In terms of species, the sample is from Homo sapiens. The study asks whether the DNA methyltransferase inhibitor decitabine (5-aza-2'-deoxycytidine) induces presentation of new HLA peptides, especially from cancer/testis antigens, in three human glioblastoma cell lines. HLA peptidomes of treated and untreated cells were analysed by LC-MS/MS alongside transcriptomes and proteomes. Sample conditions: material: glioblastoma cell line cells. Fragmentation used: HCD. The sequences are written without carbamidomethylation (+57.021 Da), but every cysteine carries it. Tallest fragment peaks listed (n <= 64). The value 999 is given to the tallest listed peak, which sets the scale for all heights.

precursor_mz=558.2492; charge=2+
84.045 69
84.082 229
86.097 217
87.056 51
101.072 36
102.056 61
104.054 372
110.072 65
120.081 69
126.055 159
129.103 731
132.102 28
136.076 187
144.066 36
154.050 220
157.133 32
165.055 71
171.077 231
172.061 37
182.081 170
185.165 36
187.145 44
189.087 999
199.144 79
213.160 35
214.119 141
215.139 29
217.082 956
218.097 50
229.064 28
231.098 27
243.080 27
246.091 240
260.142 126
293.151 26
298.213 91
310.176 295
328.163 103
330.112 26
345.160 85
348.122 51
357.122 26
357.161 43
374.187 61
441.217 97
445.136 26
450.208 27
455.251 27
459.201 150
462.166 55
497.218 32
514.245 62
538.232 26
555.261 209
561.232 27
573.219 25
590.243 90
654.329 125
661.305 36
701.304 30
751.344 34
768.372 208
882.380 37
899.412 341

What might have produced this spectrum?
SEMNVNMKY, very high, 99%

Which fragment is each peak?
84.045 (immonium E-H2O), 84.082 (immonium K-NH3), 87.056 (immonium N), 102.056 (immonium E), 104.054 (immonium M), 136.076 (immonium Y), 182.081 (y1), 189.087 (a2), 214.119 (internal-NV), 217.082 (b2), 218.097 (internal-MN-CO), 246.091 (internal-MN), 260.142 (internal-MK), 293.151 (y2-NH3), 310.176 (y2), 328.163 (internal-NVN), 330.112 (b3-H2O), 345.160 (internal-MNV), 348.122 (b3), 374.187 (internal-NMK), 441.217 (y3), 445.136 (b4-NH3), 450.208 (y7(2+)), 459.201 (b8-NH3(2+)), 462.166 (b4), 538.232 (y4-NH3), 555.261 (y4), 561.232 (b5), 654.329 (y5), 751.344 (y6-NH3), 768.372 (y6), 882.380 (y7-NH3), 899.412 (y7)

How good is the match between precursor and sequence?
Calculated m/z 558.2466 implies an error of +4.6 ppm.

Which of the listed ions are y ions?
y1, y2, y3, y4, y5, y6 and y7.

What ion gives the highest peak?
The ion a2 accounts for m/z 189.087: the first 2 residues (SE), charge 1+, minus CO.

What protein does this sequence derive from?
Hepatocyte growth factor receptor (MET, P08581), residues 33 to 41.